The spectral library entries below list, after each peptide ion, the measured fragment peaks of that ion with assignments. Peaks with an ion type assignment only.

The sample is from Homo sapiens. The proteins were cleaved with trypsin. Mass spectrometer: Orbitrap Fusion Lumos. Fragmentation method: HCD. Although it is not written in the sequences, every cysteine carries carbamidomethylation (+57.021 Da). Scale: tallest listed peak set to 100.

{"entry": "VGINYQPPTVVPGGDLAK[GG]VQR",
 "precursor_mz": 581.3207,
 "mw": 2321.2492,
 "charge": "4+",
 "mzs": [175.12, 280.17, 296.16, 298.18, 322.69, 327.13, 384.22, 402.25, 414.76, 494.30, 547.29, 549.98, 568.81, 577.82, 627.35, 644.38, 658.32, 675.35, 715.42, 775.93, 824.46, 824.96, 970.51, 1154.62],
 "intensities": [8, 10, 16, 12, 16, 12, 12, 20, 18, 13, 14, 26, 10, 100, 30, 20, 14, 20, 22, 9, 28, 52, 12, 26],
 "assignment": ["y1", "internal PTV-H2O", "internal PPT", "internal PTV", "y4++", "internal PGGD", "b4", "y3", "y6++", "internal PPTVV", "b5", "y15+++", "y10-H2O++", "y10++", "y11++", "y4", "b6-NH3", "b6", "y5", "y14++", "y15++", "y15++ 13C", "b9", "y10"]}
ID confidence: confident, 99%